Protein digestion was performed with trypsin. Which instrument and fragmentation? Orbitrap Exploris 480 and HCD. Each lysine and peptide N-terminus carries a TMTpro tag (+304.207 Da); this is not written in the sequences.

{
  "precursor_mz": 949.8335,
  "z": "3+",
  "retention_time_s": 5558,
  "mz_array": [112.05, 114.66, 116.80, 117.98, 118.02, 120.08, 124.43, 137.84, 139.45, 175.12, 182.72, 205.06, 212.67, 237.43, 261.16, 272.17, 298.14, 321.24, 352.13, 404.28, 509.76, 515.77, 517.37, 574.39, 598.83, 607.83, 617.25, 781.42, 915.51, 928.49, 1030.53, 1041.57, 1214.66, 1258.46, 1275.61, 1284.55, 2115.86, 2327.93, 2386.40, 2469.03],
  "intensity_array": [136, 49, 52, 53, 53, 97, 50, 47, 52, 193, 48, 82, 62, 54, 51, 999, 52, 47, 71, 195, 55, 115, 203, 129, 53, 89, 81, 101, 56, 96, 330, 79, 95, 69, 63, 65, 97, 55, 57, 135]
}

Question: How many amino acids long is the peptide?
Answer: Its length is 23 residues.

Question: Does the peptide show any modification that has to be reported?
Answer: Yes, this peptide has oxidation on M11.

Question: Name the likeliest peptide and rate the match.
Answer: VLGPEDDLAGM[Oxidation]FLQIFPLSPDPR
Posterior probability: 99%
Not ruled out: -

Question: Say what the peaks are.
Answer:
120.08 immonium F
175.12 y1
205.06 internal GM[Oxidation]
261.16 internal FL
272.17 y2
352.13 internal GM[Oxidation]F
404.28 b1
517.37 b2
574.39 b3
781.42 y7
915.51 b6
928.49 y8
1030.53 b7
1041.57 y9
1214.66 b9

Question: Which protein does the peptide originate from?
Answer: Integrator complex subunit 1 (INTS1, Q8N201), residues 1345 to 1367.

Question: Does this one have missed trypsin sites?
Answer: The peptide contains none.